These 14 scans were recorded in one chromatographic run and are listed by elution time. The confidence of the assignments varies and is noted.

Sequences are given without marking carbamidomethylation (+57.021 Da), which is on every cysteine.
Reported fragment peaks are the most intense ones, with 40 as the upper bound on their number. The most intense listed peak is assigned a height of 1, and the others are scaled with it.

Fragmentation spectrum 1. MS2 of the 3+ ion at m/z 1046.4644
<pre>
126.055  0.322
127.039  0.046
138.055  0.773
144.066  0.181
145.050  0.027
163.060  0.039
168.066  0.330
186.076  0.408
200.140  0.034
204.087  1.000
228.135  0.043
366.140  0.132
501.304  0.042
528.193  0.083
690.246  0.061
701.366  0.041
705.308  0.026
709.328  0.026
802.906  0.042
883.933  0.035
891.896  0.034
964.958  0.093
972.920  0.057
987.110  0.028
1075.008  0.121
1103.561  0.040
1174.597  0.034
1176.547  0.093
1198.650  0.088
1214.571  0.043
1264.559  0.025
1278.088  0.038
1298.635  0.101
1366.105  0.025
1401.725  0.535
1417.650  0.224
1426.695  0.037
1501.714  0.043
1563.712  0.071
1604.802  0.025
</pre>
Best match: unassigned
Measured neutral mass: 3136.371 Da

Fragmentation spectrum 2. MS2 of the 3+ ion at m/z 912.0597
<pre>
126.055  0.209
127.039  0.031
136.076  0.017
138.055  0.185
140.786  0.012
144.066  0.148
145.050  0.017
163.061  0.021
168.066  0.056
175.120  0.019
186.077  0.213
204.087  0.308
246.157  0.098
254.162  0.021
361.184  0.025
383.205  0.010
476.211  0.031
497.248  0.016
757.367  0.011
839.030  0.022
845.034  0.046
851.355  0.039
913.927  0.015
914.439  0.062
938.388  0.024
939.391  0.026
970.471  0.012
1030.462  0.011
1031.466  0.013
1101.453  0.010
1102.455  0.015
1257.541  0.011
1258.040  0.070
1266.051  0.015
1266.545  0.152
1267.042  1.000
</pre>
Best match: RPENPYGSENQGTYSPYDDDAR with O-linked sugar of composition HexNAc1 (+203.079 Da) (unlocalised), 90%
Measured neutral mass: 2733.157 Da
Marked peaks: {"Y immonium": 136.076, "HexNAc fragment oxonium": 138.055, "HexNAc fragment oxonium": 144.066, "HexNAc-2H2O oxonium": 168.066, "y1": 175.120, "HexNAc-H2O oxonium": 186.077, "HexNAc oxonium": 204.087, "y2": 246.157, "b2": 254.162, "y3": 361.184, "b3": 383.205, "y4": 476.211, "b4": 497.248, "b6": 757.367, "y7": 851.355, "y8": 938.388, "y8 iso1": 939.391, "b9": 1030.462, "b9 iso1": 1031.466, "y9": 1101.453, "Y0++": 1266.051}

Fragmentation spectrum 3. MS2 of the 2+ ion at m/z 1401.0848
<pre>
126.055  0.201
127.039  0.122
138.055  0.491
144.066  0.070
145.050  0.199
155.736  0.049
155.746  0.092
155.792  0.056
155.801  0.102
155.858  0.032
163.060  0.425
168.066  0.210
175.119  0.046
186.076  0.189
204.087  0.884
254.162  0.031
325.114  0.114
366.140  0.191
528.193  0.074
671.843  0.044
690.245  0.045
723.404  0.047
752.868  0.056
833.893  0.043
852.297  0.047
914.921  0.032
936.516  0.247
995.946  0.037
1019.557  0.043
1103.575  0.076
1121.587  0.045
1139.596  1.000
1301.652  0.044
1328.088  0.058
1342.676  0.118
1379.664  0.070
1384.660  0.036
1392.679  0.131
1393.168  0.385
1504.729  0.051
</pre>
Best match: no peptide assigned
Measured neutral mass: 2800.155 Da

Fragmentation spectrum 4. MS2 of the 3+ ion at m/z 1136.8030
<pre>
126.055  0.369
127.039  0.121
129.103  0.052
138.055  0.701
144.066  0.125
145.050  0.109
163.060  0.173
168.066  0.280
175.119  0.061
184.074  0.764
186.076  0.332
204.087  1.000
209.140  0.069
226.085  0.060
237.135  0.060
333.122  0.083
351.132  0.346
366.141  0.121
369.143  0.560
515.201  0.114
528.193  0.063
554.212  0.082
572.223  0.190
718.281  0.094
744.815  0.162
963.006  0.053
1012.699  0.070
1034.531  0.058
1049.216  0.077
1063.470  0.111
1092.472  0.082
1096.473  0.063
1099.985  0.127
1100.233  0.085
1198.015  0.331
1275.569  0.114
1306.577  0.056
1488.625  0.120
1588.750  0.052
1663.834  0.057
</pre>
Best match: no peptide assigned
Measured neutral mass: 3407.387 Da

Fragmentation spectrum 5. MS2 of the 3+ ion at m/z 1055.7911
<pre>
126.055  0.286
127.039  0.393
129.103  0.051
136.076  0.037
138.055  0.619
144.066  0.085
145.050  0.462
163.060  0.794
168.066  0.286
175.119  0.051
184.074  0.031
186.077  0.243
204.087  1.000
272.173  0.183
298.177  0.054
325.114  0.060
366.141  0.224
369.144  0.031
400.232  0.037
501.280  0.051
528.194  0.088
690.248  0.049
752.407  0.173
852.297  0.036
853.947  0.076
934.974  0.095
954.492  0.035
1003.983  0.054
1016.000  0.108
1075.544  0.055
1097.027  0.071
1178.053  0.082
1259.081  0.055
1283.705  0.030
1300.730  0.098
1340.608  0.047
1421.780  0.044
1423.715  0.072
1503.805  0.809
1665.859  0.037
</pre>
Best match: TTLLSGN(HexNAc2Hex9)ITQPR, 90%
Formula: C125H213N19O74
Theoretical neutral mass: 3164.3488 Da
Measured neutral mass: 3164.351 Da
Marked peaks: {"HexNAc fragment oxonium": 138.055, "HexNAc fragment oxonium": 144.066, "HexNAc-2H2O oxonium": 168.066, "y1": 175.119, "HexNAc-H2O oxonium": 186.077, "HexNAc oxonium": 204.087, "y2": 272.173, "b3-H2O": 298.177, "HexHexNAc oxonium": 366.141, "y3": 400.232, "y4": 501.280, "Hex2HexNAc oxonium": 528.194, "Y1++": 752.407, "Y2++": 853.947, "Y3++": 934.974, "Y4++": 1016.000, "Y5++": 1097.027, "Y0": 1300.730, "Y1": 1503.805}

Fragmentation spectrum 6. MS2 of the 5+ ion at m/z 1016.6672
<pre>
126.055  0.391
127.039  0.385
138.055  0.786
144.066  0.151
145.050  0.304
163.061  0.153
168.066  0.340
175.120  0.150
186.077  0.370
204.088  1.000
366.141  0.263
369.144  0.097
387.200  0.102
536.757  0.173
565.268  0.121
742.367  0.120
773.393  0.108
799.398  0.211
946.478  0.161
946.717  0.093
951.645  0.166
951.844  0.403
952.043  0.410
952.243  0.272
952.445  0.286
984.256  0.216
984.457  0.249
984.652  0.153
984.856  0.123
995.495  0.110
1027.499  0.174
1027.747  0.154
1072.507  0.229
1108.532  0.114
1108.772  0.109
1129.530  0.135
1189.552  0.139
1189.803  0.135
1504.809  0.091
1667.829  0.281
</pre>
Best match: unassigned
Measured neutral mass: 5078.300 Da

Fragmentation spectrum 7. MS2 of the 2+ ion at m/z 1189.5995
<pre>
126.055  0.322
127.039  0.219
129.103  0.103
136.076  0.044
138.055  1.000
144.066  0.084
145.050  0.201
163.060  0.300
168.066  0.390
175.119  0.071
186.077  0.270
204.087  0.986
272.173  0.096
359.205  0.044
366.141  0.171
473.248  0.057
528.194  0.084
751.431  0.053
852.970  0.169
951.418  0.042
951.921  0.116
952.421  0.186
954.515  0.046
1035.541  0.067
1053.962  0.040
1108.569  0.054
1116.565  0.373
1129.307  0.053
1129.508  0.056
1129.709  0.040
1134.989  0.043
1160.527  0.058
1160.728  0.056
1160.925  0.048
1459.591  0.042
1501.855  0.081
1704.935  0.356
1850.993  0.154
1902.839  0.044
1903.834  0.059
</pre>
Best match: KVLFSVQNISNPR, glycosylated (about 876 Da of glycan, composition uncertain), 90%
Measured neutral mass: 2377.184 Da
Marked peaks: {"HexNAc fragment oxonium": 138.055, "HexNAc fragment oxonium": 144.066, "HexNAc-2H2O oxonium": 168.066, "y1": 175.119, "HexNAc-H2O oxonium": 186.077, "HexNAc oxonium": 204.087, "y2": 272.173, "HexHexNAc oxonium": 366.141, "y4": 473.248, "Hex2HexNAc oxonium": 528.194, "Y0++": 751.431, "Y1++": 852.970, "Y2++": 954.515, "Y3++": 1035.541, "Y4++": 1116.565, "Y0": 1501.855, "Y1": 1704.935, "Y1+Fuc": 1850.993}

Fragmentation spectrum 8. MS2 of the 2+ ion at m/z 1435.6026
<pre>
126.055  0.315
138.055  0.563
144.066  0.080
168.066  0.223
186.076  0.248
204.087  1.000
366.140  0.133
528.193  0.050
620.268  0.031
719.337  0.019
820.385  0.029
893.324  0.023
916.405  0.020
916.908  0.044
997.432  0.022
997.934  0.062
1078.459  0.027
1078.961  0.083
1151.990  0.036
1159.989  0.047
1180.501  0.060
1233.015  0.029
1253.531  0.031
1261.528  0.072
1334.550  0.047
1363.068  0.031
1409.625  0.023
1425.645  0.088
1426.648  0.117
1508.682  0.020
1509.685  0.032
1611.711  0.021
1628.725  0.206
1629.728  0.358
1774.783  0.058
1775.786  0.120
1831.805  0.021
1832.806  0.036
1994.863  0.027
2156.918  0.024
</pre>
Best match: FWSNATVDDWGK with an N-glycan of about 1445 Da, composition not settled, 90%
Measured neutral mass: 2869.191 Da
Marked peaks: {"HexNAc fragment oxonium": 138.055, "HexNAc fragment oxonium": 144.066, "HexNAc-2H2O oxonium": 168.066, "HexNAc-H2O oxonium": 186.076, "HexNAc oxonium": 204.087, "HexHexNAc oxonium": 366.140, "Hex2HexNAc oxonium": 528.193, "y5": 620.268, "y6": 719.337, "y7": 820.385, "Y2++": 916.405, "Y2++ iso1": 916.908, "Y3++": 997.432, "Y4++": 1078.459, "b11-H2O": 1261.528, "Y0": 1425.645, "Y0 iso1": 1426.648, "Y1": 1628.725, "Y1 iso1": 1629.728, "Y1+Fuc": 1774.783, "Y1+Fuc iso1": 1775.786, "Y2": 1831.805, "Y2 iso1": 1832.806}

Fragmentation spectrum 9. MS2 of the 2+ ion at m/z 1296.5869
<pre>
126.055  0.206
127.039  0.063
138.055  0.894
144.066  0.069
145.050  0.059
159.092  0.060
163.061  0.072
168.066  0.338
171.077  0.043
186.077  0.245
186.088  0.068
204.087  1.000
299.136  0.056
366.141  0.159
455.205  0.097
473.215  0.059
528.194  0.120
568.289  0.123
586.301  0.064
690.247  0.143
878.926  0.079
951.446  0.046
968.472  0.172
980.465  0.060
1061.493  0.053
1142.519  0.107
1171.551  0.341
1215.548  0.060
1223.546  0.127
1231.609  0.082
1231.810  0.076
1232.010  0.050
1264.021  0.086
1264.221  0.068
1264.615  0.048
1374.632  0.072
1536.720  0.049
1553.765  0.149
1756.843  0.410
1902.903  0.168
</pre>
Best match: GQWTIPFNTSSTSK, glycosylated (about 1038 Da of glycan, composition uncertain), 90%
Measured neutral mass: 2591.159 Da
Marked peaks: {"HexNAc fragment oxonium": 138.055, "HexNAc fragment oxonium": 144.066, "W immonium": 159.092, "HexNAc-2H2O oxonium": 168.066, "HexNAc-H2O oxonium": 186.077, "b2": 186.088, "HexNAc oxonium": 204.087, "HexHexNAc oxonium": 366.141, "b4-H2O": 455.205, "b4": 473.215, "Hex2HexNAc oxonium": 528.194, "b5-H2O": 568.289, "b5": 586.301, "Y1++": 878.926, "y9-NH3": 951.446, "y9": 968.472, "Y2++": 980.465, "Y3++": 1061.493, "Y4++": 1142.519, "Y5++": 1223.546, "Y0": 1553.765, "Y1": 1756.843, "Y1+Fuc": 1902.903}

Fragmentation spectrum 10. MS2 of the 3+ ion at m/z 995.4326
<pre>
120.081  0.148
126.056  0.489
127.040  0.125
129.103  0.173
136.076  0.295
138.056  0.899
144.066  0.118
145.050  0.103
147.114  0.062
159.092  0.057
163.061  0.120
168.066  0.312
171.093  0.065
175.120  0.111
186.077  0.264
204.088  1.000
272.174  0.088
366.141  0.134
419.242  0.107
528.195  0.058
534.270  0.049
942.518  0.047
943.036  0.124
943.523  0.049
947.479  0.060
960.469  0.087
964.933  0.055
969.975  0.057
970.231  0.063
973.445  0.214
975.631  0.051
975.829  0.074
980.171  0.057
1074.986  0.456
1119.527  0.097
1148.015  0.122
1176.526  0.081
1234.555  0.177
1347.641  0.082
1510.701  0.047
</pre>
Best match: unidentified
Measured neutral mass: 2983.276 Da

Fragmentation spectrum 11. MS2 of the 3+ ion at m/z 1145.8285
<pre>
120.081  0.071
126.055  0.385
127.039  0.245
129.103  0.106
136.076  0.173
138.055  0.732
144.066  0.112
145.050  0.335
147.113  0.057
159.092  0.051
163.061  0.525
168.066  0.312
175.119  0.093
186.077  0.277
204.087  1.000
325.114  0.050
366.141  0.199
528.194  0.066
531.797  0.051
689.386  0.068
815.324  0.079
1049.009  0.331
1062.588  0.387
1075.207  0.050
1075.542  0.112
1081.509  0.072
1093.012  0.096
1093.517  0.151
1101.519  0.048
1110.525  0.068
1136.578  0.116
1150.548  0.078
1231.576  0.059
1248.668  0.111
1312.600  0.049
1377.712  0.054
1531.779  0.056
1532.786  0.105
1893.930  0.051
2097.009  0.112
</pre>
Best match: AN(HexNAc2Hex7)TTEEWPYIENVVTK as its M+1 isotope, 90%
Formula: C143H224N22O74
Theoretical neutral mass: 3433.4441 Da
Measured neutral mass: 3434.464 Da (M+1 peak)
Marked peaks: {"y1-H2O": 129.103, "Y immonium": 136.076, "HexNAc fragment oxonium": 138.055, "HexNAc fragment oxonium": 144.066, "y1": 147.113, "W immonium": 159.092, "HexNAc-2H2O oxonium": 168.066, "HexNAc-H2O oxonium": 186.077, "HexNAc oxonium": 204.087, "HexHexNAc oxonium": 366.141, "Hex2HexNAc oxonium": 528.194, "y9++": 531.797, "y6": 689.386, "b7-NH3": 815.324, "Y1++": 1049.009, "y9": 1062.588, "Y2++": 1150.548, "Y3++": 1231.576, "y10": 1248.668, "Y4++": 1312.600, "y11": 1377.712, "Y0": 1893.930, "Y1": 2097.009}

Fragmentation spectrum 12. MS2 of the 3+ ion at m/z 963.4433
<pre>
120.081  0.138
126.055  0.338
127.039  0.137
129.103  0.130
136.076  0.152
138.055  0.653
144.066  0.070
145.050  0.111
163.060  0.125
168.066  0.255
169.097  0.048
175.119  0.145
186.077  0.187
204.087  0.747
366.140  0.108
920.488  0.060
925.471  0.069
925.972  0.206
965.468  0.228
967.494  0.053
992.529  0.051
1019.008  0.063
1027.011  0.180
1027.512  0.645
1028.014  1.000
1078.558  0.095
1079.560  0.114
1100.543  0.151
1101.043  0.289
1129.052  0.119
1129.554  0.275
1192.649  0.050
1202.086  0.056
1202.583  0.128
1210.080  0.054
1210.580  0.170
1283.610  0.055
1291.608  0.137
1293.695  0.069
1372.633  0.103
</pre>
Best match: KDEN(HexNAc2Hex3Fuc1)ATLSAFQELLDR, 90%
Formula: C119H194N24O58
Theoretical neutral mass: 2887.2969 Da
Measured neutral mass: 2887.308 Da
Marked peaks: {"F immonium": 120.081, "HexNAc fragment oxonium": 138.055, "HexNAc fragment oxonium": 144.066, "HexNAc-2H2O oxonium": 168.066, "y1": 175.119, "HexNAc-H2O oxonium": 186.077, "HexNAc oxonium": 204.087, "HexHexNAc oxonium": 366.140, "y7": 920.488, "Y0++": 925.471, "Y1++": 1027.011, "y9": 1078.558, "y9 iso1": 1079.560}

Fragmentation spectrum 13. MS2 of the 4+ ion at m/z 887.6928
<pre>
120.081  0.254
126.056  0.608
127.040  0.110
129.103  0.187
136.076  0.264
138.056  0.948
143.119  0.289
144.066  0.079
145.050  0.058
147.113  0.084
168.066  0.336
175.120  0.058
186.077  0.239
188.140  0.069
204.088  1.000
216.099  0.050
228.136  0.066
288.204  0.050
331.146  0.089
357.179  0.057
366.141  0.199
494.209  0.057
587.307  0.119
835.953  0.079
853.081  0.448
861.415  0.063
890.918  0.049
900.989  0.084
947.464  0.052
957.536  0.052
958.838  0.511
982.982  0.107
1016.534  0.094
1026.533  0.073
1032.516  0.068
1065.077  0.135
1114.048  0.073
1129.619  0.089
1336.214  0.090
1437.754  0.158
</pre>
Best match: IN(HexNAc2Hex2Fuc1)ESVSQLTNIETIIAETKPDLDK, 90%
Formula: C149H251N31O67
Theoretical neutral mass: 3546.7187 Da
Measured neutral mass: 3546.742 Da
Marked peaks: {"y1-H2O": 129.103, "HexNAc fragment oxonium": 138.056, "HexNAc fragment oxonium": 144.066, "y1": 147.113, "HexNAc-2H2O oxonium": 168.066, "HexNAc-H2O oxonium": 186.077, "HexNAc oxonium": 204.088, "int(SQ)": 216.099, "b2": 228.136, "b3": 357.179, "HexHexNAc oxonium": 366.141, "y5": 587.307, "y16++": 900.989, "y17++": 957.536, "Y1+++": 958.838, "y9": 1016.534, "Y2+++": 1026.533, "y19++": 1065.077, "y10": 1129.619, "Y0++": 1336.214, "Y1++": 1437.754}

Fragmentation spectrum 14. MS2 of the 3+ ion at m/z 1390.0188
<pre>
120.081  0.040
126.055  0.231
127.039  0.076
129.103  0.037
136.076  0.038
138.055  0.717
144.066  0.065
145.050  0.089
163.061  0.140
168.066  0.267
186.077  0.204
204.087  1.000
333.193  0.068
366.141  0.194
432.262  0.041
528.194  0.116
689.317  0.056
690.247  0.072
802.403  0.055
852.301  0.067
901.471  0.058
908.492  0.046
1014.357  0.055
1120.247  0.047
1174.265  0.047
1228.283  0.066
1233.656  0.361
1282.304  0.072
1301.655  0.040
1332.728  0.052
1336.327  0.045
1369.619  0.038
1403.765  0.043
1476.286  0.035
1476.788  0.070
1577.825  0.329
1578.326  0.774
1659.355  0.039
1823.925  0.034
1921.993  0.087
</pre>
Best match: YIVGRPFNLNCTLAVPLDSFEIVWK carrying about 1216 Da of N-glycan of unsettled composition, 90%
Measured neutral mass: 4167.035 Da
Marked peaks: {"F immonium": 120.081, "y1-H2O": 129.103, "Y immonium": 136.076, "HexNAc fragment oxonium": 138.055, "HexNAc fragment oxonium": 144.066, "HexNAc-2H2O oxonium": 168.066, "HexNAc-H2O oxonium": 186.077, "HexNAc oxonium": 204.087, "y2": 333.193, "HexHexNAc oxonium": 366.141, "y3": 432.262, "Hex2HexNAc oxonium": 528.194, "int(PLDSFE)": 689.317, "y7": 908.492, "y10": 1233.656, "y11": 1332.728, "y12": 1403.765, "Y0++": 1476.286, "Y0++ iso1": 1476.788, "Y1++": 1577.825, "Y1++ iso1": 1578.326}

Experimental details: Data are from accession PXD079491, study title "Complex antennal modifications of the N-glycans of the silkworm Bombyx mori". This one is from Bombyx mori. Digestion was done with trypsin. Instrument used: Q Exactive HF. Fragmentation used: HCD.